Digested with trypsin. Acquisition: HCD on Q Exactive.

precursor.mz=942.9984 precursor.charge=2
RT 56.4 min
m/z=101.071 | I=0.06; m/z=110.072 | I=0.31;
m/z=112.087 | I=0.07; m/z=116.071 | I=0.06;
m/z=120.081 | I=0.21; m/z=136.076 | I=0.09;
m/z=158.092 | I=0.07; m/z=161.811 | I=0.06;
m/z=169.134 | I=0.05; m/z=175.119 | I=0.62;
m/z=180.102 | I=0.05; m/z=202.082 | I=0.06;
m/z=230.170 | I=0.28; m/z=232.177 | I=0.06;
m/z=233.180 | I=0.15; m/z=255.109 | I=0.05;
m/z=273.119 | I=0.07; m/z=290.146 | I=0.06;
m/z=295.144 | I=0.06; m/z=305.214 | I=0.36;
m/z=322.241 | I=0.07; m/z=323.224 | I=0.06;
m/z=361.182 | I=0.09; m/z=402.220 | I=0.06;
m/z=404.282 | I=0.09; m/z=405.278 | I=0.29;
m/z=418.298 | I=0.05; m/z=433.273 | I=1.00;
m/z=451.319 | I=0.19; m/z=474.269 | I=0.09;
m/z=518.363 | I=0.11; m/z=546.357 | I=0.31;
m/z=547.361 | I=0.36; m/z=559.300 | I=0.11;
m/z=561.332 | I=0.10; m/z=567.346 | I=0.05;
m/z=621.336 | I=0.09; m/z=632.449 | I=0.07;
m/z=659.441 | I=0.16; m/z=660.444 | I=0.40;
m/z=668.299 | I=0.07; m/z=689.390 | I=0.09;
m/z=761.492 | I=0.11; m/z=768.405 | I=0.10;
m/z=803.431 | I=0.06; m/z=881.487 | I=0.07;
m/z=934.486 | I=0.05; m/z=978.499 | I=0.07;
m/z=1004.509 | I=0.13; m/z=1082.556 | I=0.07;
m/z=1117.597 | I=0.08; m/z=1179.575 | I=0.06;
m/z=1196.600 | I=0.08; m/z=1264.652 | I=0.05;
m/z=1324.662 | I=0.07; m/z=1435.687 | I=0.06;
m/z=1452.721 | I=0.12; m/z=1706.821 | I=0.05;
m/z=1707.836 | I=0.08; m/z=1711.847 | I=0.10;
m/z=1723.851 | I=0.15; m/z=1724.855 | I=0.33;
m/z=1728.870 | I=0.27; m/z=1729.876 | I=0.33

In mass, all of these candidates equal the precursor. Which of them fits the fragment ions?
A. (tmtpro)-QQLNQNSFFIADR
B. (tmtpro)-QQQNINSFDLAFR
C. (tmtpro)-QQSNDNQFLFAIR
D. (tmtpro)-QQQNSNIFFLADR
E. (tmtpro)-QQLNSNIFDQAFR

(tmtpro)-QQQNSNIFFLADR, choice D. b and y ions with a match: 12 for A, 13 for B, 5 for C, 18 for D and 5 for E.

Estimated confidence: almost certain
Peak labels:
m/z 101.071: immonium Q
m/z 112.087: immonium R-NH3
m/z 120.081: immonium F
m/z 158.092: y1-NH3
m/z 175.119: y1
m/z 202.082: int(NS)
m/z 273.119: y2-NH3
m/z 290.146: y2
m/z 295.144: int(FF)
m/z 305.214: cleaved tag
m/z 361.182: y3
m/z 405.278: a1
m/z 433.273: b1
m/z 474.269: y4
m/z 561.332: b2
m/z 621.336: y5
m/z 689.390: b3
m/z 768.405: y6
m/z 803.431: b4
m/z 881.487: y7
m/z 934.486: precursor-NH3 2+
m/z 978.499: y8-NH3
m/z 1004.509: b6
m/z 1082.556: y9
m/z 1117.597: b7
m/z 1179.575: y10-NH3
m/z 1196.600: y10
m/z 1264.652: b8
m/z 1324.662: y11
m/z 1435.687: y12-NH3
m/z 1452.721: y12